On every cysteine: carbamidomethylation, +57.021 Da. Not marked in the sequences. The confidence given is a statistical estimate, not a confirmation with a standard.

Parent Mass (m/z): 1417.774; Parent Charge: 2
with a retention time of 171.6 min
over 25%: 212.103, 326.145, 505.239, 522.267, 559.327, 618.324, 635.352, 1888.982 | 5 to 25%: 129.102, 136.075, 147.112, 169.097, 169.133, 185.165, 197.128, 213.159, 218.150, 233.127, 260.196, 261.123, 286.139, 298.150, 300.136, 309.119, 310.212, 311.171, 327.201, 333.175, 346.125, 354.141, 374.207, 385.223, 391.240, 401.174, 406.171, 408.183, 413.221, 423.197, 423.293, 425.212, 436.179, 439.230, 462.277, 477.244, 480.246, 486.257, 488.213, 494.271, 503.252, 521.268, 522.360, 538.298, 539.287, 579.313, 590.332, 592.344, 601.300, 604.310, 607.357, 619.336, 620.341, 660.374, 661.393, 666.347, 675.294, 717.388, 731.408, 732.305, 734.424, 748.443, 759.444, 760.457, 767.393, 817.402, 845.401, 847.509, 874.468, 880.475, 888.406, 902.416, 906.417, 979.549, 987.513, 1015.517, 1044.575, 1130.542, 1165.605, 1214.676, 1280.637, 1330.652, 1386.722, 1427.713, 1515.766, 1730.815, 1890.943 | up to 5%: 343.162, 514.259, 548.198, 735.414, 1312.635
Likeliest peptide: LVVPNNPVIPYIEGDGIGIDVTPAMLK
Certainty: 98%
Modifications: none | Molecular formula: C130H212N30O38S | Calculated monoisotopic mass: 2833.5300 Da | Explained intensity: 49% | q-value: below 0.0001 | Protein match: Isocitrate dehydrogenase [NADP] (icd, B4EVG5) | Species: Proteus mirabilis
Matched peaks:
129.10 → y1-H2O
136.08 → imm(Y)
147.11 → y1
185.17 → a2
213.16 → b2
260.20 → y2
286.14 → int DGI
300.14 → int PAM
310.21 → int PVI
311.17 → int VPN
326.15 → int PNN
343.16 → int GDGI
374.21 → y3-NH3
391.24 → y3
413.22 → int PAML
423.20 → int PNNP
425.21 → int VPNN
462.28 → y4
503.25 → int PYIE
522.27 → int PNNPV
559.33 → y5
620.34 → b6-NH3
635.35 → int PNNPVI
660.37 → y6
675.29 → int PYIEGD
717.39 → b7-NH3
734.42 → b7
759.44 → y7
874.47 → y8
1044.58 → y10
1214.68 → y12
1386.72 → y14
1515.77 → y15
1888.98 → y18

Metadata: The study's record names Candida albicans and Proteus mirabilis HI4320. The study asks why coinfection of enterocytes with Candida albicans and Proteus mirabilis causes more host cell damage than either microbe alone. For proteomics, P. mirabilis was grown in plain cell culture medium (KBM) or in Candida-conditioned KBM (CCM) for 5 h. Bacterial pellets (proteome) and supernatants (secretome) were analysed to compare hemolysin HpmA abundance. The sample: strain: HI4320; medium: KBM cell culture medium; treatment: none (unconditioned medium); time: 5 h. Proteins were cut into peptides with trypsin. Instrument for these spectra: Q Exactive HF.